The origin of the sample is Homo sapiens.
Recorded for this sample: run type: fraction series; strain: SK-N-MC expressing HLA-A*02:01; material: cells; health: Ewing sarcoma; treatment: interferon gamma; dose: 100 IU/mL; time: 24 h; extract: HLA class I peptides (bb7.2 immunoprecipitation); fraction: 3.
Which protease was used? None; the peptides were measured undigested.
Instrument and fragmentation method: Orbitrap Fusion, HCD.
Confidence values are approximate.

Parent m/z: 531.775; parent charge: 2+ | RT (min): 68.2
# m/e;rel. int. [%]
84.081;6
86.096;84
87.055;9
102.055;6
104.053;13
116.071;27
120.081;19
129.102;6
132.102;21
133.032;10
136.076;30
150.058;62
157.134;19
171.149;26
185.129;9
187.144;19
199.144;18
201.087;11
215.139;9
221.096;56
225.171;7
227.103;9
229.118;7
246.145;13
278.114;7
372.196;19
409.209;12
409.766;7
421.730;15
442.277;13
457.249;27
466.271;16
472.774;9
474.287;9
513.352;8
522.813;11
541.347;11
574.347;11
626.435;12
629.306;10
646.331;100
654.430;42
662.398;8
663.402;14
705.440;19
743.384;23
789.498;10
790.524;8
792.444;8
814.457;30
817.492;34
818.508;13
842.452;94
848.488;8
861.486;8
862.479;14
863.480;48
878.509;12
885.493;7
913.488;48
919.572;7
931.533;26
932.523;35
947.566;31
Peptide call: RLFNDPVAM 99%
Matched intensity: 46%
Bonds covered: 4 of 8
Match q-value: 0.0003
Precursor neutral mass: 1061.535 Da
Order not fixed by the main ion series: R1-D5
Explained peaks: y1 at 150.058, y2 at 221.096, b5 at 646.331, b6 at 743.384, b6++ at 372.196, b7 at 842.452, b7++ at 421.730, b8 at 913.488, b8++ at 457.249, b5-NH3 at 629.306, a7 at 814.457, a8 at 885.493, L/I immonium at 86.096, N immonium at 87.055, M immonium at 104.053, F immonium at 120.081